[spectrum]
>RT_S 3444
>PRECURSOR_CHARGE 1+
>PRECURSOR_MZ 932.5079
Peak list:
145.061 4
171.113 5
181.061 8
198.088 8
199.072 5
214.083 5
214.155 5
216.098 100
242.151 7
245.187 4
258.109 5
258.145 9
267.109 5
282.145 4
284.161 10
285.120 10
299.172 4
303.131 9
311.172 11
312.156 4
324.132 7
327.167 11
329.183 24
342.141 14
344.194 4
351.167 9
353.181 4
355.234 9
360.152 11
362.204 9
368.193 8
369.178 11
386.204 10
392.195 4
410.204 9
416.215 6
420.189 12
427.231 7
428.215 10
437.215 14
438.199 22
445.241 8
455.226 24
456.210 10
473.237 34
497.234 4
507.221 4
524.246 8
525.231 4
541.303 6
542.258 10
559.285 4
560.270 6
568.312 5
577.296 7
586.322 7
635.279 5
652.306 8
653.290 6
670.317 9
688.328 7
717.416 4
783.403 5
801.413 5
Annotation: 245.187 y(2) +LL | 717.416 y(7) | 216.098 b(2) +SQ | 329.183 b(3) +I | 386.204 b(4) +G | 473.237 b(5) +S | 560.270 b(6) +S | 688.328 b(7) +Q | 801.413 b(8) +L | 355.234 y(3)-18 | 586.322 y(6)-18 | 368.193 b(4)-18 | 369.178 b(4)-17 | 455.226 b(5)-18 | 456.210 b(5)-17 | 542.258 b(6)-18 | 670.317 b(7)-18 | 783.403 b(8)-18 | 445.241 a(5) | 145.061 internal GS | 171.113 internal IG | 214.155 internal QI-28 | 242.151 internal QI | 258.145 internal IGS | 285.120 internal SSQ-18 | 299.172 internal QIG | 303.131 internal SSQ | 360.152 internal GSSQ | 416.215 internal SSQL
Assignment: SQIGSSQLL (0.99)
PTMs: none
Error: +3.4 ppm
Intensity explained: 58%
Backbone bonds with an ion: 7 of 8
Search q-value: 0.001
Protein: KAT8 regulatory NSL complex subunit 3 (KANSL3, Q9P2N6)
Protein's organism: Homo sapiens
Neutral mass: 931.501 Da
Residues the ladder does not order: S1-Q2

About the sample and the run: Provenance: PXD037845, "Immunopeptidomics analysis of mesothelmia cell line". The sample was taken from Homo sapiens. The analysis was done without digesting the sample with a protease. The experiment used Orbitrap Fusion as its mass spectrometer.